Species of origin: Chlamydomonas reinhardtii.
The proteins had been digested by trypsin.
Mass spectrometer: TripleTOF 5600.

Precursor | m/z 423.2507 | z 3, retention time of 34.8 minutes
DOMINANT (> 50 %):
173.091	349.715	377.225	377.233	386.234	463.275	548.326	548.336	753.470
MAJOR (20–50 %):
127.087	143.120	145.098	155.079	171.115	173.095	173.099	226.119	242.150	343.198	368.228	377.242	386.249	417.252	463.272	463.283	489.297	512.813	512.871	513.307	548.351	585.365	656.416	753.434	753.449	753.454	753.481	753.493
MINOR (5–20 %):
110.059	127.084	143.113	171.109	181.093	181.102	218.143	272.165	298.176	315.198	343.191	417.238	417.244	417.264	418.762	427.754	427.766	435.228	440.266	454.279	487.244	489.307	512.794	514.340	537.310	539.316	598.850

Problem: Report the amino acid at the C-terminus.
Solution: K (lysine).

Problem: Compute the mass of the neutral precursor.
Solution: The neutral mass is 1266.730 Da, from (m/z − 1.00728) × 3.

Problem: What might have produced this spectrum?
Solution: ATAVATPAAKPAAK, high

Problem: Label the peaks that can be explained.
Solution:
y3++: 145.098
y4+: 386.234
y5+: 514.340
y6+: 585.365
y7+: 656.416
y8+: 753.454
y8++: 377.233
y9++: 427.754
y10++: 463.275
y11++: 512.813
y12++: 548.326
y13++: 598.850
b2+: 173.091
b4+: 343.198
y3-NH3+: 272.165
y4-H2O+: 368.228
y10-H2O++: 454.279
y12-H2O++: 539.316
b2-H2O+: 155.079
b3-H2O+: 226.119
a4+: 315.198
precursor-H2O+++: 417.244
int(AVA): 242.150

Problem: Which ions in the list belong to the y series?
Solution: y3, y4, y5, y6, y7, y8, y9, y10, y11, y12 and y13.

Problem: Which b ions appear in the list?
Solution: b2 and b4.